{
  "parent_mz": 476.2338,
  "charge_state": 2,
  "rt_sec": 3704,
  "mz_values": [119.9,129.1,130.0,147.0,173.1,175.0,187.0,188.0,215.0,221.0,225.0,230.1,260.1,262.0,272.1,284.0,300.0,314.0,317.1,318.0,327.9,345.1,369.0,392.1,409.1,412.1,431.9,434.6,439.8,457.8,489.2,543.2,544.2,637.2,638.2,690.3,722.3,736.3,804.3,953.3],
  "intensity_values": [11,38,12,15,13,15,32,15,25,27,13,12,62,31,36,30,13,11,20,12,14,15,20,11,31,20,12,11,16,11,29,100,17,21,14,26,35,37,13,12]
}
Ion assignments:
129.1,y(1)-H2O+
147.0,y(1)+
260.1,y(2)+
262.0,b(2)+
272.1,y(5)++
392.1,b(3)-NH3+
409.1,b(3)+
489.2,b(4)-NH3+
543.2,y(5)+
544.2,y(5)+ iso1
690.3,y(6)+
804.3,y(7)+
Sequence: M[+15.9949]NFPADLK
How sure: near certain
PTMs: oxidation on M1 | Elemental formula: C42H66N10O13S | Theoretical neutral mass: 950.4532 Da | Explained intensity: 45% | Bond coverage: 5 of 7 | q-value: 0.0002

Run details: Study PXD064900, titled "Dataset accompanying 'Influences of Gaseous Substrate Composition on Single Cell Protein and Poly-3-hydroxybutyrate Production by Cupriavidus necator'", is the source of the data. Taxon: Cupriavidus necator H16. The digesting enzyme was trypsin. The instrument used was Orbitrap Fusion Lumos. Expect fragment mass errors of up to 0.5 m/z.